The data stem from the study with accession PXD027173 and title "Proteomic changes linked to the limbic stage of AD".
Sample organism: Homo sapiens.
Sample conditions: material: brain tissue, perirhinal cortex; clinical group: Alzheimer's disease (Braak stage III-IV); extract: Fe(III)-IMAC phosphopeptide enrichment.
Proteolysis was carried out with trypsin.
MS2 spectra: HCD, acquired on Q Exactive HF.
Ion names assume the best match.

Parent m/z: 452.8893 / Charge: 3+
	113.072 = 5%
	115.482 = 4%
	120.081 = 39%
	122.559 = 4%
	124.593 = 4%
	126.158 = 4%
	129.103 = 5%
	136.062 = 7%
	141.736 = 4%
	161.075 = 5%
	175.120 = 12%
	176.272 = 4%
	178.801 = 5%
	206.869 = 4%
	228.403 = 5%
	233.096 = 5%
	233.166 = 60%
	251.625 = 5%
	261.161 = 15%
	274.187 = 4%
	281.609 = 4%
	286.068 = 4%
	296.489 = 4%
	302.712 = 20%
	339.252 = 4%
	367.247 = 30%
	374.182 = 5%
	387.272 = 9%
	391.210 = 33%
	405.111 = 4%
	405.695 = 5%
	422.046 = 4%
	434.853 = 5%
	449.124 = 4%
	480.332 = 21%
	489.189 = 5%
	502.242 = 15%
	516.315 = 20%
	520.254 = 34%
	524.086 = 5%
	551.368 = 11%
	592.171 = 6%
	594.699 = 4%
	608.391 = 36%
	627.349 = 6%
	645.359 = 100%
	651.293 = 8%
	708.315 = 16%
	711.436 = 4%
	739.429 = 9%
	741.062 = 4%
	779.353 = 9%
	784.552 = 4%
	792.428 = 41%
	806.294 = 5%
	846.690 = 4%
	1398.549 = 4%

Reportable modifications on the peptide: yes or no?
Reportable modification: yes; phosphorylation on S10.

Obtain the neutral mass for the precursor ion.
Neutral mass: 1355.646 Da; formula: (m/z − 1.00728) × 3.

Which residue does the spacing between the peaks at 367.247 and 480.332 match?
It works out to 113.085, which fits leucine or isoleucine (L/I) (residue mass 113.084).

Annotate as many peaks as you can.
{"y1": 175.120, "y3": 489.189, "y6": 806.294, "b3": 367.247, "b4": 480.332, "b5": 551.368, "b6": 608.391, "b7": 739.429, "y3-H3PO4": 391.210, "y4-H3PO4": 520.254, "y5-H3PO4": 651.293, "y6-H3PO4": 708.315, "y7-H3PO4": 779.353, "a3": 339.252, "a7": 711.436, "imm. F": 120.081}

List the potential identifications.
RPIIAGMEFS[+79.9663]R
Reliability: 0.99
Likely also present: LFEELVR, charge 2, m/z 453.26; its peaks: b2 261.161, y2 274.187, y3 387.272, y4 516.315, y5 645.359, y6 792.428